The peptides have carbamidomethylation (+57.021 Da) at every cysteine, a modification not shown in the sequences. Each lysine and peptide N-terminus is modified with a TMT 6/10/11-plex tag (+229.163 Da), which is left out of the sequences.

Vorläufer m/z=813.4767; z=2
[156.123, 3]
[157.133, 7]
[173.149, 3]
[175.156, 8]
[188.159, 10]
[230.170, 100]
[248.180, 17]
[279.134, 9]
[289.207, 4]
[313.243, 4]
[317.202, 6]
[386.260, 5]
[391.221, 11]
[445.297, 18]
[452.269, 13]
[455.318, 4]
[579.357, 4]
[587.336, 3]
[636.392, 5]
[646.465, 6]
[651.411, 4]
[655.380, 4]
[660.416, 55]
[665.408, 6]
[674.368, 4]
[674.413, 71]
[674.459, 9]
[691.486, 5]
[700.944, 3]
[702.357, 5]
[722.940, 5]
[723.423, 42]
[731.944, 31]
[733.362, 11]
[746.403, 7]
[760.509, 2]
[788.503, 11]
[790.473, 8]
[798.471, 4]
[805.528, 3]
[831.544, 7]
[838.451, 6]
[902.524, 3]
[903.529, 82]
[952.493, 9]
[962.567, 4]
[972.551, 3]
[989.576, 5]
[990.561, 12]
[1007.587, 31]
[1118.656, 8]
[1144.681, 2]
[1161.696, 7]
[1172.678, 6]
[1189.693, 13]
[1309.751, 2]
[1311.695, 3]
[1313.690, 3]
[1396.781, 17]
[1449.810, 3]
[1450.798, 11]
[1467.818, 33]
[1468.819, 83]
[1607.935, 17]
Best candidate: SKNDSKPY (prob. 99%)
Modifications: only the fixed ones | Calculated mass: 1624.9393 Da | Precursor mass error: -0.3 ppm | Share of listed intensity explained: 47% | Bond coverage: 7 of 7 | Measured neutral mass: 1624.939 Da
Peaks accounted for: y2 279.13, y3 636.39, y4 723.42, y5 838.45, y6 952.49, y7 1309.75, y7(2+) 655.38, b1 317.20, b2 674.46, b3 788.50, b4 903.53, b4(2+) 452.27, b5 990.56, b6(2+) 674.41, b7(2+) 722.94, b5-H2O 972.55, b6-H2O(2+) 665.41, a1 289.21, a2 646.47, a3 760.51, a5 962.57, int. KND 587.34, int. KNDS 674.37, whole tag 230.17

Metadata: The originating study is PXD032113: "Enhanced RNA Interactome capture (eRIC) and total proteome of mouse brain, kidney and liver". The sample is from Mus musculus. The sample: strain: C57BL/6J; genotype: wild type. The proteins underwent trypsin digestion. Source instrument: Orbitrap Fusion Lumos.